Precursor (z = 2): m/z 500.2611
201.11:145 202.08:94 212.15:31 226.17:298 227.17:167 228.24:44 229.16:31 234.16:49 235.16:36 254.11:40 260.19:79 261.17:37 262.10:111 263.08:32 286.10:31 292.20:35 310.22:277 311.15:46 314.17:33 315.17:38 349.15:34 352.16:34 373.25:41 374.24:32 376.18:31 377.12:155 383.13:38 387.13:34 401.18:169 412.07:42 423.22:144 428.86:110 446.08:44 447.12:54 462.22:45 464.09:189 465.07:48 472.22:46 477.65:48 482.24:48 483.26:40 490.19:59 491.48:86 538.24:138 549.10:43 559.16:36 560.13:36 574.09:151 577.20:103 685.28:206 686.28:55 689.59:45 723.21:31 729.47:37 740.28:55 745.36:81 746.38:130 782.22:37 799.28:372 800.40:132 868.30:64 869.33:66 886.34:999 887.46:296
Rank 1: ISNFDIYK [99%]
Chemical formula: C47H70N10O14 | Theoretical neutral mass: 998.5073 Da | Precursor error: +0.3 ppm | Source protein: Putative phage-related protein YobO (yobO, O34433) | Residues: 453-460 | Species: Bacillus subtilis | Measured neutral mass: 998.508 Da
Assigned peaks:
y2+	310.22
y3+	423.22
y4+	538.24
y5+	685.28
y6+	799.28
y7+	886.34
b2+	201.11
b3+	315.17
b4+	462.22
b5+	577.20
y2-H2O+	292.20
y7-H2O+	868.30
y7-NH3+	869.33
b5-H2O+	559.16
parent-H2O++	491.48
y5+ 13C	686.28
y6+ 13C	800.40
y7+ 13C	887.46

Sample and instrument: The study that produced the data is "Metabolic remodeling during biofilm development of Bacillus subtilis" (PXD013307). The material is from Bacillus subtilis subsp. subtilis NCIB 3610 = ATCC 6051 = DSM 10. The sample: strain: NCIB 3610; material: pellicle biofilm cells; time: 28 h. The peptides come from proteins digested with trypsin. Fragmented using HCD. MS2 resolution: low (0.5 m/z tolerance).